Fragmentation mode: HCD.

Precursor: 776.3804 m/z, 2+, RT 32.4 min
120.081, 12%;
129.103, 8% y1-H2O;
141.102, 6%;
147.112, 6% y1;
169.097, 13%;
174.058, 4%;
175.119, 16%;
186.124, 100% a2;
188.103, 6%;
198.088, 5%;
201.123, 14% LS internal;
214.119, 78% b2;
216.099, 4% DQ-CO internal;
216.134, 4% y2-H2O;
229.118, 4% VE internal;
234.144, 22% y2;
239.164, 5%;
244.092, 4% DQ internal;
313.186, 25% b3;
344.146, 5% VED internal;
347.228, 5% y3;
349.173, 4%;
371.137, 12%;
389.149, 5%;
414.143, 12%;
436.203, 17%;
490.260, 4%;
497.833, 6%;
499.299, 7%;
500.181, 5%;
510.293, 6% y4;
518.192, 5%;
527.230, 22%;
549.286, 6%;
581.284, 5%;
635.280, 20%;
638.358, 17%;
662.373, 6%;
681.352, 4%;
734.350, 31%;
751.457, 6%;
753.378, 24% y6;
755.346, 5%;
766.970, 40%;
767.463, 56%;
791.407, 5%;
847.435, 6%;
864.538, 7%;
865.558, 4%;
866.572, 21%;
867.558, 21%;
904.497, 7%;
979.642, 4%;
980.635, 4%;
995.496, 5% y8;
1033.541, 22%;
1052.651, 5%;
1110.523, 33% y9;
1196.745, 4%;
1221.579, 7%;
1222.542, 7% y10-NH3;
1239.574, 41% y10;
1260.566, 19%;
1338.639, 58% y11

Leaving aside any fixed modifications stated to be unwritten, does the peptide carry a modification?
No.

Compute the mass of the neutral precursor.
It is 1550.746 Da, since (m/z − 1.00728) × 2 gives that value.

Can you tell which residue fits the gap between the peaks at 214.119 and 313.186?
The peaks are 99.067 apart, matching valine (V) with residue mass 99.068.

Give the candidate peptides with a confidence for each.
1. NVVEDEIDQYLSK - 99%

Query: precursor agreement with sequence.
The error is -0.1 ppm relative to the theoretical m/z of 776.3805.

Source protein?
Nuclear protein localization protein 4 homolog (NPLOC4, Q8TAT6), residues 104 to 116.